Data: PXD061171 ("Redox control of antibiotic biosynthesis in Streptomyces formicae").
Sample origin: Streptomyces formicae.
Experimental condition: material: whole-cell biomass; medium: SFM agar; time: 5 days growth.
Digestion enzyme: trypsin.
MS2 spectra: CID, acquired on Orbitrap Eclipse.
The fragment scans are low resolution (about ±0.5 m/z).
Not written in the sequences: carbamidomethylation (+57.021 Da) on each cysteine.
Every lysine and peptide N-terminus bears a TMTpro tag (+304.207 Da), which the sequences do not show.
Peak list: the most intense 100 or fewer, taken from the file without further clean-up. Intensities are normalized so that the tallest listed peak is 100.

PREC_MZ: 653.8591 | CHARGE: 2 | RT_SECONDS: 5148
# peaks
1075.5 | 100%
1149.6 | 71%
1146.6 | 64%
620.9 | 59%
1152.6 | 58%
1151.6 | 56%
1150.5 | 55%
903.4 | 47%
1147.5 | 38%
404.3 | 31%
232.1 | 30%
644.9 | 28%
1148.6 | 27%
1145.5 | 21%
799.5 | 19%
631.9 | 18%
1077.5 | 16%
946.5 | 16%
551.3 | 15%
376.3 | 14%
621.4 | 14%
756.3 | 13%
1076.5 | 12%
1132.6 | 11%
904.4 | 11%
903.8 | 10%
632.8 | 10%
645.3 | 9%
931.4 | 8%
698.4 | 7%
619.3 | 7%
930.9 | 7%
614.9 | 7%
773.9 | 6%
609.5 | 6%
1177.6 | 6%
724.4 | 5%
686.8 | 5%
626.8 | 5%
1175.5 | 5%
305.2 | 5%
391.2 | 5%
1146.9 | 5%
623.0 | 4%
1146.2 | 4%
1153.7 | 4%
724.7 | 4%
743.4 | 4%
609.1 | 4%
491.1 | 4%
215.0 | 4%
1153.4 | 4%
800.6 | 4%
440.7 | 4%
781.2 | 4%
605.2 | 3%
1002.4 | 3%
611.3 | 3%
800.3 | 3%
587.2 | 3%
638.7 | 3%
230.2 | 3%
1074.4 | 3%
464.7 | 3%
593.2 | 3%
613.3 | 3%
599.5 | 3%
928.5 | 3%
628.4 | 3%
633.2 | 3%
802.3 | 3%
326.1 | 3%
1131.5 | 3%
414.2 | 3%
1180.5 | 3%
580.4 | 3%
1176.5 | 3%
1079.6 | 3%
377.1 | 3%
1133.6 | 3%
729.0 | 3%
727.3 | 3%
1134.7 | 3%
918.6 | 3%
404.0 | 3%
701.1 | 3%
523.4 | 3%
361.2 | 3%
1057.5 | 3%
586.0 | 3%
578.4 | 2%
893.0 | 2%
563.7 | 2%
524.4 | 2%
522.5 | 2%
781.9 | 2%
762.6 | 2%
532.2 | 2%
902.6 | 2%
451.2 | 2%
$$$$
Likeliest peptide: VFFTFEGR (prob. 99%)
Molecular formula: C57[13C]7H92N12[15N]2O15
Calculated mass: 1305.7042 Da
Share of listed intensity explained: 32%
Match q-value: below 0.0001
Precursor neutral mass: 1305.704 Da
Fragment ions: 232.1 is y2+, 361.2 is y3+, 756.3 is y6+, 903.4 is y7+, 404.3 is b1+, 551.3 is b2+, 698.4 is b3+, 799.5 is b4+, 946.5 is b5+, 1075.5 is b6+, 1132.6 is b7+, 215.0 is y2-NH3+, 928.5 is b5-H2O+, 1057.5 is b6-H2O+, 376.3 is a1+, 523.4 is a2+, 644.9 is p-H2O++, 800.3 is b4+ isotope, 1076.5 is b6+ isotope, 1133.6 is b7+ isotope